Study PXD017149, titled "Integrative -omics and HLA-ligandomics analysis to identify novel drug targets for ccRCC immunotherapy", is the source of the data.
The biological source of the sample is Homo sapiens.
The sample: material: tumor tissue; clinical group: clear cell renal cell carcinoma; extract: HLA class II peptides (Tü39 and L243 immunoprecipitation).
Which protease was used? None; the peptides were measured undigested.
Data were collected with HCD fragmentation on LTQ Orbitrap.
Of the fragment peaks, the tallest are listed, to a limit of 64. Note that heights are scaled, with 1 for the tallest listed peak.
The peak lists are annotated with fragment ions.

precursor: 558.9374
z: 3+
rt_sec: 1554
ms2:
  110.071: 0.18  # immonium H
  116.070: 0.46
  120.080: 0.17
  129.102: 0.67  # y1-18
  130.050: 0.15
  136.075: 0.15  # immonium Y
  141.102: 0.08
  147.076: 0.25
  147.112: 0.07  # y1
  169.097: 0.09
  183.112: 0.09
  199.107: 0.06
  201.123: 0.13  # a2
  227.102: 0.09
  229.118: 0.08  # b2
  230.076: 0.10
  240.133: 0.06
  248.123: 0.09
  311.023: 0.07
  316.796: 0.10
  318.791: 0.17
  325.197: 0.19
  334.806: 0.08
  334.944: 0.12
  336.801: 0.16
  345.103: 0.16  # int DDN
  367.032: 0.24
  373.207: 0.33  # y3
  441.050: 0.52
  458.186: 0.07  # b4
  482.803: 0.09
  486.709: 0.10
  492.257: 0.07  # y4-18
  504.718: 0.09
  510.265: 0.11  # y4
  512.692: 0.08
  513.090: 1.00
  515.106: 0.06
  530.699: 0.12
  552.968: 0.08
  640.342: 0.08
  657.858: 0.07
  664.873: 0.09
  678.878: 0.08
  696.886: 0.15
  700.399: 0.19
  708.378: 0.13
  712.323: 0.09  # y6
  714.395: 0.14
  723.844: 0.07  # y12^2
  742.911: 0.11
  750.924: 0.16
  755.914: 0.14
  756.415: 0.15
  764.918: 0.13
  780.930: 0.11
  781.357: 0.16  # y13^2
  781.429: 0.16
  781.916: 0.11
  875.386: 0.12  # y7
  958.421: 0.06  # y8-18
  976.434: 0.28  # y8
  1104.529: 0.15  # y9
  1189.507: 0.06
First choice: LDDNIKTYSDHPEK
Confidence in the match: 0.99
Mods: none
Formula: C72H111N19O27
Calculated monoisotopic mass: 1673.7897 Da
Precursor error: +0.4 ppm
Intensity explained: 30%
Cleavages seen: 10 of 13
Source protein: Ceruloplasmin (CP, P00450)
Residues: 931-944
Protein's organism: Homo sapiens
Measured neutral mass: 1673.790 Da
Stretches of unproven order: D3-N4, S9-D10, P12-E13